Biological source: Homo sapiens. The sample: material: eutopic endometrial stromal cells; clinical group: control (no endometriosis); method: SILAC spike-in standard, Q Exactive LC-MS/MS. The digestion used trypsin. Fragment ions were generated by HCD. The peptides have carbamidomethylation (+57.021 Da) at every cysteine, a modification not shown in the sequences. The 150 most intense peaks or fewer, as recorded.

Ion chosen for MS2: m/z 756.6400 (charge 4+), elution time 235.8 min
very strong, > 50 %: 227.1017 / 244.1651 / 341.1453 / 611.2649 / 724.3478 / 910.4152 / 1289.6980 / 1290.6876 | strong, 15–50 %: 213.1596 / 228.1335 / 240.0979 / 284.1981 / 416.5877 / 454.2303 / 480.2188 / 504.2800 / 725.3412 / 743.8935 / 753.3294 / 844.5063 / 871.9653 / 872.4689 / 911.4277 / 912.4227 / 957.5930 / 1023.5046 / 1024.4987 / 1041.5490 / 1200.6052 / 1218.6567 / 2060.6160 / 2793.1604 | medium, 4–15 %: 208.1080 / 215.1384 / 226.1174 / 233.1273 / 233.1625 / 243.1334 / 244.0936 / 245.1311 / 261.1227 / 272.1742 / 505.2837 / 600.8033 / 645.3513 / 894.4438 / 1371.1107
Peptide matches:
  NIDHMLWLEQPENIATCIALRPYPK picked at isotope +1 (0.90)
Molecular formula: C136H212N36O38S2 | Calculated monoisotopic mass: 3021.5205 Da | Matched intensity: 66% | Observed mass: 3022.531 Da (M+1 peak) | Order not shown by the fragments: N1-I2, D3-H4, E9-Q10, P11-I14, T16-C17, A19-R21, P22-Y23, P24-K25
Fragment matches:
- internal LE-CO, 215.1384
- internal QP, 226.1174
- internal PE, 227.1017
- b2, 228.1335
- internal PY-CO, 233.1273
- internal LE, 243.1334
- internal EN, 244.0936
- y2, 244.1651
- internal ML, 245.1311
- internal PY, 261.1227
- internal PEN, 341.1453
- internal PENI, 454.2303
- b4, 480.2188
- y4, 504.2800
- y4 13C, 505.2837
- b5, 611.2649
- y11++, 645.3513
- b6, 724.3478
- y7, 844.5063
- y15++, 871.9653
- y15++ 13C, 872.4689
- b7, 910.4152
- y8, 957.5930
- b8, 1023.5046
- y10, 1218.6567
- y11, 1289.6980